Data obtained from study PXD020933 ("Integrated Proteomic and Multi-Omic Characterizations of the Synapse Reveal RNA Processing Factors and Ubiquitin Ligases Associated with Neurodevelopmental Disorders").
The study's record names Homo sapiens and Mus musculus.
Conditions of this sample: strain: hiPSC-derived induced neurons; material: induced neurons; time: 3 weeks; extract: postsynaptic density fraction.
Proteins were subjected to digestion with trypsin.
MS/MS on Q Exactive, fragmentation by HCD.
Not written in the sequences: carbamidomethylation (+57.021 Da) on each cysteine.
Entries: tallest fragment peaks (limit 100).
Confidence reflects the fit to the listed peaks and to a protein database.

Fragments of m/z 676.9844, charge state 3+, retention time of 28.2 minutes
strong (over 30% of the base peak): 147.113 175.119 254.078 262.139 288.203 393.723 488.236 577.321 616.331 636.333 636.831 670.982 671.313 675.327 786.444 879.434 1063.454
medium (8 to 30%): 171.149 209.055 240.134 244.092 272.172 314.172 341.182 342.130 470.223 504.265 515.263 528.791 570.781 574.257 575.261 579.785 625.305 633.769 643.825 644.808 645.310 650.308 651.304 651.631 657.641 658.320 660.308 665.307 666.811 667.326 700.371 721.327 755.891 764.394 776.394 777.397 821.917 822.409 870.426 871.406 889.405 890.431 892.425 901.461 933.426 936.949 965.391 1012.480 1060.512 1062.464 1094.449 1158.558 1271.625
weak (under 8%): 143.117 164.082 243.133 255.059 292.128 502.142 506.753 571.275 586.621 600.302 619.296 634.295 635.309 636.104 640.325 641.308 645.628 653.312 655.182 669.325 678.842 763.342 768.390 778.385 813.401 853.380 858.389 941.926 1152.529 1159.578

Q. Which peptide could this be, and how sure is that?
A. [Acetyl]-NDDDQKIEQDGIKPEDK
ID confidence: fairly confident, 85%
Close rivals: other, doubtful, 15%

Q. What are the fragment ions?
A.
147.11: y1
243.13: IE internal
244.09: a2
254.08: b2-H2O
255.06: b2-NH3
262.14: y2
342.13: PED internal
393.72: y7++
470.22: y4-H2O
488.24: y4
502.14: b4
506.75: y9-NH3++
515.26: y9++
570.78: y10-H2O++
571.28: y10-NH3++
579.79: y10++
586.62: y15+++
616.33: y5
636.33: y11++
636.83: y11++ M+1
670.98: prec-H2O+++
671.31: prec-NH3+++
700.37: y12++
755.89: y13-NH3++
764.39: y13++
786.44: y7
813.40: y14-NH3++
821.92: y14++
853.38: b7-H2O
870.43: y15-H2O++
879.43: y15++
901.46: y8
936.95: y16++
941.93: b16++
1012.48: y9-NH3
1158.56: y10